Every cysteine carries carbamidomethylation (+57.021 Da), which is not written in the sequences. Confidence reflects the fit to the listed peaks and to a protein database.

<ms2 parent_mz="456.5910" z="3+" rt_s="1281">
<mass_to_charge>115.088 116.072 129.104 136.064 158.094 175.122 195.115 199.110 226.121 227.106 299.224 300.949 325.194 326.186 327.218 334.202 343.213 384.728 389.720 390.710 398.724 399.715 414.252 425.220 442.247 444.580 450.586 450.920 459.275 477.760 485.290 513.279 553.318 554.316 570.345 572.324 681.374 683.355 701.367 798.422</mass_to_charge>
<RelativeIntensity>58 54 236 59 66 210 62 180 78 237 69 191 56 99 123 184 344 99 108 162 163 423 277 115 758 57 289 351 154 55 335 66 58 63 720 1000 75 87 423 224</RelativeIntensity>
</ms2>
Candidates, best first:
  RAVDKPESAAPAR: very strong, 99%
PTMs: none
Monoisotopic mass: 1366.7317 Da
Precursor error: +14.2 ppm
Backbone bonds with an ion: 9 of 12
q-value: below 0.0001
Observed mass: 1366.751 Da
Marked peaks: {"y1": 175.122, "y3": 343.213, "y4": 414.252, "y5": 485.290, "y6": 572.324, "y7": 701.367, "y8": 798.422, "y8(2+)": 399.715, "b3": 327.218, "b4": 442.247, "b5": 570.345, "b6(2+)": 334.202, "b7(2+)": 398.724, "b9(2+)": 477.760, "b10(2+)": 513.279, "y1-17": 158.094, "y3-17": 326.186, "y6-18": 554.316, "y7-18": 683.355, "y8-18(2+)": 390.710, "b4-17": 425.220, "b5-17": 553.318, "b6-18(2+)": 325.194, "b7-18(2+)": 389.720, "a3": 299.224, "prec-18(3+)": 450.586, "prec-17(3+)": 450.920, "internal-PE-28": 199.110, "internal-PE": 227.106}

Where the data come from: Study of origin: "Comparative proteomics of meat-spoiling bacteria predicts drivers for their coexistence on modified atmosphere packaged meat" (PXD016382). Conditions of this sample: material: bacterial cells; medium: meat simulation medium; time: exponential growth phase. The digesting enzyme was trypsin. Run on Q Exactive HF-X, fragmented with HCD.